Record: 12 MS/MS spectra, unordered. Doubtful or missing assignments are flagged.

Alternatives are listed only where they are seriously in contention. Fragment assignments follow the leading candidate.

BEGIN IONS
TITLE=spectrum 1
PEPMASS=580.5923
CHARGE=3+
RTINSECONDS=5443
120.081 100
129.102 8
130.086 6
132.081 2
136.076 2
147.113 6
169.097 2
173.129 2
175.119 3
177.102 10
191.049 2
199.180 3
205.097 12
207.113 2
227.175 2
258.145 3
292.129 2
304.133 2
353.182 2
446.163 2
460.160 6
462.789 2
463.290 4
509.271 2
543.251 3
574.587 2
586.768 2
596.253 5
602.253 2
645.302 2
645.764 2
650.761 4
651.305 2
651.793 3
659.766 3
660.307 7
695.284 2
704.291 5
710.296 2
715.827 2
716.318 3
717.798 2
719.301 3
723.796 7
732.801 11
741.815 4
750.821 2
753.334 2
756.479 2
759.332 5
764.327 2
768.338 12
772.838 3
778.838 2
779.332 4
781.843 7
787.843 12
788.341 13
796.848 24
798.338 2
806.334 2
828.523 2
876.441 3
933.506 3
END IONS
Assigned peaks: F immonium (120.081), y1-H2O (129.102), y1-NH3 (130.086), y1 (147.113), a2 (177.102), b2 (205.097), y2-NH3 (258.145), b3 (292.129), y4 (509.271), y9^2 (543.251), prec-H2O^3 (574.587), y10^2 (586.768), y11-H2O^2 (651.305), y11-NH3^2 (651.793), y11^2 (660.307), y12-H2O^2 (715.827), y12-NH3^2 (716.318), y13-H2O^2 (759.332), y13^2 (768.338), y14-H2O^2 (787.843), y14-NH3^2 (788.341), y14^2 (796.848)
Shortlist:
- FGSEFSPELQASFQK + a potassium ion in place of a proton (+37.956 Da) (site open)	90%
From protein: Hemoglobin fetal subunit beta (P02081)
Protein positions: 117-131

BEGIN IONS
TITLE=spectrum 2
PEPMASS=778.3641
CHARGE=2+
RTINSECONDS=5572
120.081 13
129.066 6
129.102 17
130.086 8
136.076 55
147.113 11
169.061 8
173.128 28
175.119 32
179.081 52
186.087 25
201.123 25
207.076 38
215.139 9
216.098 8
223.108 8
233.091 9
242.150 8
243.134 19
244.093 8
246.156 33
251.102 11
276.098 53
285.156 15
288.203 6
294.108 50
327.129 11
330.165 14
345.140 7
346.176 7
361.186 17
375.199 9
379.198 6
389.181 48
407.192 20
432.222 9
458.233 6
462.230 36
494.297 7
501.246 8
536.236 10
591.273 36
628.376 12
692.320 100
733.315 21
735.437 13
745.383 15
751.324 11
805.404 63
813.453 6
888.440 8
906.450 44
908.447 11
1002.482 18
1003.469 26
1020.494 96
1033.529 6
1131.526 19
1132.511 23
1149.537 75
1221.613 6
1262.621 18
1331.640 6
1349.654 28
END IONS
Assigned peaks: Y immonium (136.076), internal SL-CO (173.128), y1 (175.119), a1 (179.081), internal SL (201.123), b1 (207.076), internal TL (215.139), internal NT (216.098), internal LE (243.134), internal EN (244.093), y2 (246.156), b2-H2O (276.098), b2 (294.108), internal ENT-H2O (327.129), internal SLE (330.165), internal ENT (345.140), y3 (375.199), a3 (379.198), b3-H2O (389.181), b3 (407.192), y4 (462.230), b4 (536.236), y5 (591.273), y6 (692.320), b6-H2O (733.315), b6 (751.324), y7 (805.404), y8-H2O (888.440), y8 (906.450), y9-H2O (1002.482), y9-NH3 (1003.469), y9 (1020.494), y10-H2O (1131.526), y10-NH3 (1132.511), y10 (1149.537), y11 (1262.621), y12-H2O (1331.640), y12 (1349.654)
Shortlist:
- [Carbamyl]-YSLENTLTESEAR	90%
Calculated monoisotopic mass: 1554.7162 Da
Error: -1.6 ppm
From protein: Keratin, type I cuticular Ha3-II (KRT33B, Q14525)
Protein positions: 294-306

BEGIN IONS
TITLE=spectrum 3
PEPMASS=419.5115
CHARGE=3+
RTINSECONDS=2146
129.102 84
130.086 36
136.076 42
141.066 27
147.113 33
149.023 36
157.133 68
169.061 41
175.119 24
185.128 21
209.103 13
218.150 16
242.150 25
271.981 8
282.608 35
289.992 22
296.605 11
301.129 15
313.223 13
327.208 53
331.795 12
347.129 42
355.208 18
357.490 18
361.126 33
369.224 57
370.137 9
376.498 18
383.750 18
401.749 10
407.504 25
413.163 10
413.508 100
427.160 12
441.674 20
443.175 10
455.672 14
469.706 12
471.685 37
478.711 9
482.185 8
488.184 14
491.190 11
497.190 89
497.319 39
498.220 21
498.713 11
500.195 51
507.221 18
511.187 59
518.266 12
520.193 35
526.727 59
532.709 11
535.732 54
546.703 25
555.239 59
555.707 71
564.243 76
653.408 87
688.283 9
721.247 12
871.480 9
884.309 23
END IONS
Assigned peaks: y1-H2O (129.102), y1-NH3 (130.086), Y immonium (136.076), y1 (147.113), internal LA-CO (157.133), b2-H2O (169.061), internal LA (185.128), internal HA (209.103), y2 (218.150), internal YH (301.129), y3 (355.208), y10^3 (357.490), b5-H2O (370.137), y11^3 (376.498), prec-H2O^3 (413.508), y8-H2O^2 (469.706), y8^2 (478.711), y9-H2O^2 (498.220), y9-NH3^2 (498.713), y9^2 (507.221), b10-H2O^2 (511.187), y4 (518.266), b10^2 (520.193), y10-H2O^2 (526.727), y10^2 (535.732), b11-H2O^2 (546.703), y11-H2O^2 (555.239), b11^2 (555.707), y11^2 (564.243), b8-H2O (721.247), b9-H2O (884.309)
Shortlist:
- EGGGSLAEYHAK + a calcium ion in place of two protons (+37.947 Da) (site open)	90%
From protein: Apolipoprotein A-I (APOA1, P15497)
Protein positions: 206-217

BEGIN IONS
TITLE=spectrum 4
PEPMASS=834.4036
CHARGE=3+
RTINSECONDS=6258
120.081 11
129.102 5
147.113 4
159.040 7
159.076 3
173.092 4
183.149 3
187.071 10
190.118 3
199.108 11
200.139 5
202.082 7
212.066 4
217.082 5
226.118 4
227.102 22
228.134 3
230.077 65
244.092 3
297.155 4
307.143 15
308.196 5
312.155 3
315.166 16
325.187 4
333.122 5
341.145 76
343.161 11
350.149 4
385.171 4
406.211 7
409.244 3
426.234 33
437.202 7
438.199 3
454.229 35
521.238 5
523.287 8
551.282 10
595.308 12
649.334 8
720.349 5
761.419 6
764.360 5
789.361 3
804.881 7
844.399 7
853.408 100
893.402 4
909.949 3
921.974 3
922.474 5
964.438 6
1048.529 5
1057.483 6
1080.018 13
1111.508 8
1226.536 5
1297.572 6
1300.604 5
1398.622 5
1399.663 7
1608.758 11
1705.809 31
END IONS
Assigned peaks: F immonium (120.081), y1-H2O (129.102), y1 (147.113), b1 (159.040), internal AD-CO (159.076), internal TA (173.092), internal AD (187.071), internal PE-CO (199.108), internal NL-CO (200.139), a2 (202.082), b2-H2O (212.066), internal PE (227.102), internal NL (228.134), b2 (230.077), internal EN (244.092), y2 (307.143), internal LPP (308.196), a3 (315.166), internal NLP (325.187), internal PEN (341.145), b3 (343.161), y3 (406.211), internal PPLT (409.244), y7-H2O^2 (438.199), internal IPEN (454.229), y4 (521.238), internal PENLP (551.282), internal PPLTAD (595.308), y5 (649.334), y19^3 (720.349), y6 (764.360), y14^2 (804.881), y15-H2O^2 (844.399), y15^2 (853.408), y7 (893.402), y16^2 (909.949), y8 (964.438), y19^2 (1080.018), y9 (1111.508), y10 (1226.536), y11 (1297.572), y12 (1398.622), y14 (1608.758), y15 (1705.809)
Shortlist:
- [Carbamyl]-DAIPENLPPLTADFAEDKDVC[Carbamidomethyl]K	85%
Calculated monoisotopic mass: 2500.1792 Da
Error: +3.9 ppm
From protein: Albumin (ALB, P02769)
Protein positions: 319-340

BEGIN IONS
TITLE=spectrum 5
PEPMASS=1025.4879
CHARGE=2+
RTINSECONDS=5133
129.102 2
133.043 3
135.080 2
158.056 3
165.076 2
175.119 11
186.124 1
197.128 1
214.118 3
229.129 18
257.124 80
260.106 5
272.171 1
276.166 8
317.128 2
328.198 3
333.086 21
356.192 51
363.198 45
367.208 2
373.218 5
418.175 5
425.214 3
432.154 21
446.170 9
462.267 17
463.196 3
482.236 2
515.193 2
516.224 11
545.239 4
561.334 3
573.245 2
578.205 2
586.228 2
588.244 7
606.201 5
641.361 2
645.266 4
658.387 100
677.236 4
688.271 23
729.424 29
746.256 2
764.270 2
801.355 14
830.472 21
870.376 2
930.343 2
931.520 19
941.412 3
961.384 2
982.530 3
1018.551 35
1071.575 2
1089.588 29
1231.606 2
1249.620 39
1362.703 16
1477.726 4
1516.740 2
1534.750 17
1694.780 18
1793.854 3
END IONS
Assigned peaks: C(cam) immonium (133.043), b2 (158.056), y1 (175.119), internal PV (197.128), a3 (229.129), b3 (257.124), internal VC[Carbamidomethyl] (260.106), y2 (276.166), internal VC[Carbamidomethyl]G (317.128), a4 (328.198), internal C[Carbamidomethyl]GD (333.086), b4 (356.192), y3 (363.198), internal VC[Carbamidomethyl]GD (432.154), internal C[Carbamidomethyl]GDL (446.170), y4 (462.267), b5 (516.224), y5 (561.334), b6 (573.245), y6-NH3 (641.361), y6 (658.387), b7 (688.271), y7 (729.424), b8 (801.355), y8 (830.472), y9 (931.520), b9 (961.384), y10 (1018.551), y11-H2O (1071.575), y11 (1089.588), y12-H2O (1231.606), y12 (1249.620), y13 (1362.703), y14 (1477.726), y15-H2O (1516.740), y15 (1534.750), y16 (1694.780), y17 (1793.854)
Shortlist:
- [Carbamyl]-GGVVC[Carbamidomethyl]GDLC[Carbamidomethyl]ASTTAPVVSTR	90%
Calculated monoisotopic mass: 2048.9619 Da
Error: -0.3 ppm
From protein: Keratin, type II cuticular Hb6 (KRT86, O43790)
Protein positions: 433-452

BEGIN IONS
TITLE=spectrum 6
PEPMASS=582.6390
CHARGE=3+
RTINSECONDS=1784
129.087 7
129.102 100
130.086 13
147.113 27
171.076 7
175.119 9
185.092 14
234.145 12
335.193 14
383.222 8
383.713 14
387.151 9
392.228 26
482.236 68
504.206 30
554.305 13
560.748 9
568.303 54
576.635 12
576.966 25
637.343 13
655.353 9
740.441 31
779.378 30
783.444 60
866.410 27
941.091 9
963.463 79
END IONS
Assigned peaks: y1-H2O (129.102), y1-NH3 (130.086), y1 (147.113), internal PS (185.092), y2 (234.145), y3 (335.193), b6-H2O^2 (383.222), b6-NH3^2 (383.713), internal PSSD (387.151), b6^2 (392.228), y9^2 (482.236), b4 (554.305), prec-H2O^3 (576.635), prec-NH3^3 (576.966), b5-H2O (637.343), b5 (655.353), y7 (779.378), b6 (783.444), y8 (866.410), y9 (963.463)
Shortlist:
- [Carbamyl]-KRPETKPSSDLETSK	85%
Calculated monoisotopic mass: 1744.8955 Da
Error: -0.2 ppm
From protein: Protein FAM114A2 (FAM114A2, Q9NRY5)
Protein positions: 51-65

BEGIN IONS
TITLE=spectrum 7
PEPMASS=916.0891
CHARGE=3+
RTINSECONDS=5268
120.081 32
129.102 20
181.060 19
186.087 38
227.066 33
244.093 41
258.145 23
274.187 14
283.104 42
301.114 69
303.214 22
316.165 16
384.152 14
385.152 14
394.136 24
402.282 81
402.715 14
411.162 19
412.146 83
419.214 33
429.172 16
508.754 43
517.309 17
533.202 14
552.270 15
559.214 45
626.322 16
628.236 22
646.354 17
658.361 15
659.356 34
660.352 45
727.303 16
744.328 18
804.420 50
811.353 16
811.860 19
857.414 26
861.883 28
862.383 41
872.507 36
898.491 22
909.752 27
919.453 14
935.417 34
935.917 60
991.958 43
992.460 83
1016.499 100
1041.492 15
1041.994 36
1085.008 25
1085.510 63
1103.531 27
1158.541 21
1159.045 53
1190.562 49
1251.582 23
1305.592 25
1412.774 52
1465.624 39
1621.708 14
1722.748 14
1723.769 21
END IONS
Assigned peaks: none made
Shortlist: no reliable match

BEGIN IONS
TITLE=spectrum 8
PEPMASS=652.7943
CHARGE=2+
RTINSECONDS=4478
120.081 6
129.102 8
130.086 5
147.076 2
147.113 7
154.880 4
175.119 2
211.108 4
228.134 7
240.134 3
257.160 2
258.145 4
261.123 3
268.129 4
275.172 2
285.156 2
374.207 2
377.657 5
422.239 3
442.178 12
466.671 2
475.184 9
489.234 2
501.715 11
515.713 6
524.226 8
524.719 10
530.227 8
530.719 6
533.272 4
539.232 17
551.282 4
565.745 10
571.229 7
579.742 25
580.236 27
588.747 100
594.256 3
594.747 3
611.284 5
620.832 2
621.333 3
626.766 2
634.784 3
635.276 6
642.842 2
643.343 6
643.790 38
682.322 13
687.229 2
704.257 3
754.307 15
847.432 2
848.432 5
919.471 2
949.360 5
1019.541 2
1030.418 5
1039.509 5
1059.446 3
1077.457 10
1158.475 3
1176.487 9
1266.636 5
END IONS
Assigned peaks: F immonium (120.081), y1-H2O (129.102), y1-NH3 (130.086), y1 (147.113), b2-NH3 (211.108), b2 (228.134), y2-H2O (257.160), y2-NH3 (258.145), y2 (275.172), internal PYL (374.207), y3 (422.239), y8-H2O^2 (530.227), y8-NH3^2 (530.719), y4-H2O (533.272), y8^2 (539.232), y4 (551.282), y9-H2O^2 (594.256), y9-NH3^2 (594.747), prec-H2O^2 (643.790), y5-NH3 (687.229), y5 (704.257), b6 (754.307), b8 (1030.418), y8-H2O (1059.446), y8 (1077.457), b9 (1158.475)
Shortlist:
- VQPYLDEFQK plus a calcium ion in place of two protons (+37.947 Da), site not determined	90%
From protein: Apolipoprotein A-I (APOA1, P15497)
Protein positions: 120-129

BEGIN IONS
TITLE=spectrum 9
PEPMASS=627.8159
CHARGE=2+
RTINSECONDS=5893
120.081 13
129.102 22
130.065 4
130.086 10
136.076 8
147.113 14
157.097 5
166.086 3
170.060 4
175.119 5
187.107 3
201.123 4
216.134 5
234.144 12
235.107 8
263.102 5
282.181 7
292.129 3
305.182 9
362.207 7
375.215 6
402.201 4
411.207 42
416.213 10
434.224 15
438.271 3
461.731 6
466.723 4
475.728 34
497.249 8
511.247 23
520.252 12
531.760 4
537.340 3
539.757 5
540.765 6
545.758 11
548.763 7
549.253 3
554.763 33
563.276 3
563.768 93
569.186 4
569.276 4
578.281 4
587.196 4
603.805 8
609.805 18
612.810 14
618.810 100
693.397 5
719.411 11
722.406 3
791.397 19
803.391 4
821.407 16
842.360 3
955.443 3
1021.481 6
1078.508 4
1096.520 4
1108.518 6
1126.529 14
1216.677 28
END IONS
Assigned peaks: y1-H2O (129.102), y1-NH3 (130.086), y1 (147.113), b2 (187.107), y2-H2O (216.134), y2 (234.144), b3-H2O (282.181), y3 (305.182), y4-H2O (416.213), y4 (434.224), b6-H2O (537.340), y5-H2O (569.186), y11-H2O^2 (569.276), y11^2 (578.281), y5 (587.196), prec-H2O^2 (618.810), b8-H2O (803.391), b8 (821.407), y8 (842.360), y9 (955.443), b10 (1021.481), b11 (1108.518)
Shortlist:
- VSILAAIDEASK with a calcium ion in place of two protons (+37.947 Da) (unlocalised)	90%
From protein: Apolipoprotein A-I (APOA1, P15497)
Protein positions: 249-260

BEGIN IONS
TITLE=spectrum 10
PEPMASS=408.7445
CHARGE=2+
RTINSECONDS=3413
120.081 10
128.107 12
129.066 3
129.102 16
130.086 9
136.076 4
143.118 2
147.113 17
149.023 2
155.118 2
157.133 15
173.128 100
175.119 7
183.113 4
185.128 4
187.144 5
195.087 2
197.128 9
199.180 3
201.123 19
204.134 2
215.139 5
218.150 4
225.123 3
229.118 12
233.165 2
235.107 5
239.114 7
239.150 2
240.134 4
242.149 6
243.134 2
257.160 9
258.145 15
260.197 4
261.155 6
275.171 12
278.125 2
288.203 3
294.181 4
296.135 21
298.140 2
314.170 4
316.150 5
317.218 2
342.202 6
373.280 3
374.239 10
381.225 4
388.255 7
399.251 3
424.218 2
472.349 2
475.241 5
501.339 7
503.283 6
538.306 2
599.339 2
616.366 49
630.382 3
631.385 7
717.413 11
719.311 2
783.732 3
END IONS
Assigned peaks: y1-H2O (129.102), y1-NH3 (130.086), y1 (147.113), a2 (173.128), b2-H2O (183.113), b2 (201.123), internal ID (229.118), internal IQ (242.149), y2-H2O (257.160), y2-NH3 (258.145), y2 (275.171), b3-H2O (298.140), b3 (316.150), internal IDL (342.202), y3 (388.255), y4 (501.339), y5-NH3 (599.339), y5 (616.366)
Shortlist:
- SIDLIQK	80%

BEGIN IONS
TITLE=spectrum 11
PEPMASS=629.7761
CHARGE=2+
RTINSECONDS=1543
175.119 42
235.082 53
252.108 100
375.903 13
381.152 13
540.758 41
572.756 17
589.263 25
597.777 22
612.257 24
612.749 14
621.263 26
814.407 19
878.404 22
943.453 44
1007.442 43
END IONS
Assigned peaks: y1 (175.119), b2-NH3 (235.082), b2 (252.108), b3 (381.152), y9-CH4SO^2 (540.758), y9^2 (572.756), prec-CH4SO^2 (597.777), prec-NH3^2 (621.263), y7-CH4SO (814.407), y7 (878.404), y8-CH4SO (943.453), y8 (1007.442)
Shortlist:
- NHEEEM[Oxidation]NALR	85%
Calculated monoisotopic mass: 1257.5408 Da
Error: -2.5 ppm

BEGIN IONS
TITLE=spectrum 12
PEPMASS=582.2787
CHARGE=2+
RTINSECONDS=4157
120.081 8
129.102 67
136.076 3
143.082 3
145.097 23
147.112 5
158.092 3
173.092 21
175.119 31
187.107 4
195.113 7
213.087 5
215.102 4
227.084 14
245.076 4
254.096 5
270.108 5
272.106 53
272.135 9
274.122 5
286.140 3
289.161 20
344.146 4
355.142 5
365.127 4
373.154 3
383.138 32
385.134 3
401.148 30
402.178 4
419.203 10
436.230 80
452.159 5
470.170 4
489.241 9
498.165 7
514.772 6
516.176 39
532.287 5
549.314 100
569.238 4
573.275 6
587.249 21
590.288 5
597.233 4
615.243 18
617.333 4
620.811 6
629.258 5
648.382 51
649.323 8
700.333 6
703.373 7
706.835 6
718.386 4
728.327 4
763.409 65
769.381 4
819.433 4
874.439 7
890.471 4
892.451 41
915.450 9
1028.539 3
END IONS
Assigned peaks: F immonium (120.081), y1-NH3 (158.092), y1 (175.119), internal DV-CO (187.107), internal DV (215.102), internal ED (245.076), b2-H2O (254.096), b2 (272.106), y2-NH3 (272.135), y2 (289.161), internal EDV (344.146), a3 (373.154), b3-H2O (383.138), b3 (401.148), y3-NH3 (419.203), y3 (436.230), b4-H2O (498.165), b4 (516.176), y4-NH3 (532.287), y4 (549.314), prec-H2O^2 (573.275), a5 (587.249), b5-H2O (597.233), b5 (615.243), y5 (648.382), a6 (700.333), b6 (728.327), y6 (763.409), y7-H2O (874.439), y7 (892.451)
Shortlist:
- C[Pyro-carbamidomethyl]KEDVIFNR	75%

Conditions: The specimen is from Homo sapiens. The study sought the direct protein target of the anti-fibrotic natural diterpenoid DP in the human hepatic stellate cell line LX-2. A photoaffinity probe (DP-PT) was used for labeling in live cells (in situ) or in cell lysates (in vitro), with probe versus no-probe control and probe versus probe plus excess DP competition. Experimental condition: strain: LX-2; material: hepatic stellate cells (live-cell labeling); comparison: 20 µM DP-PT probe versus 20 µM DP-PT probe plus 100 µM DP. Proteins were digested with trypsin. Fragmentation by HCD; spectra measured on Q Exactive.